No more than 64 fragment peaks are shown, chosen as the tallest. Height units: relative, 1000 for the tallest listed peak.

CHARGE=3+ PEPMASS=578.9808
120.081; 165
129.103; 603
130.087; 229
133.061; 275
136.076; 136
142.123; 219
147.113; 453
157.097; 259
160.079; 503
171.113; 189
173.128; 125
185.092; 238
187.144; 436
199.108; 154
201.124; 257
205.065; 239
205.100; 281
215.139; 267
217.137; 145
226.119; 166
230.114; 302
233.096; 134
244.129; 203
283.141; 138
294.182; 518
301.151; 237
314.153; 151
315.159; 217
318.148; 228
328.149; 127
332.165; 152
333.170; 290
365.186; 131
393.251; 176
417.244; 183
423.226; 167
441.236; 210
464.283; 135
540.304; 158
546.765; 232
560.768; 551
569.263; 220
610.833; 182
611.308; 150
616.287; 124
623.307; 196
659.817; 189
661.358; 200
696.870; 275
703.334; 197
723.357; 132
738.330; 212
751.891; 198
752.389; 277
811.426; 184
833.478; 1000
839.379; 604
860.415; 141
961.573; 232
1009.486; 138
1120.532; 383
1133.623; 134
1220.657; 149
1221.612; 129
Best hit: ITQATSGN[+0.9840]KPTEIVFK
Match confidence: very likely, 95%
Modifications: deamidation on N8; Formula: C77H127N19O26; Error: +0.3 ppm; Explained intensity: 43%; Cleavages seen: 11 of 15; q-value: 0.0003; Source protein: Copper amine oxidase-like protein (Moth_2343, Q2RG10); Residues: 406-421; Order not fixed by the main ion series: G7-N8, P10-I13
Matched peaks:
120.081	imm F
129.103	y(1)-H2O
130.087	y(1)-NH3
147.113	y(1)
187.144	a(2)
215.139	b(2)
283.141	internal-TQA-H2O
294.182	y(2)
301.151	internal-TQA
328.149	internal-PTE
393.251	y(3)
417.244	y(7)++
441.236	internal-PTEI
540.304	internal-PTEIV
610.833	y(11)++
661.358	y(12)++
696.870	y(13)++
751.891	y(14)-H2O++
752.389	y(14)-NH3++
811.426	y(15)++
833.478	y(7)
961.573	y(8)
1133.623	y(10)
1220.657	y(11)

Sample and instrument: Species: Moorella thermoacetica ATCC 39073. Conditions of this sample: strain: ATCC 39073. The protease used was trypsin. Tandem mass spectra were obtained on Orbitrap Fusion Lumos by means of HCD fragmentation.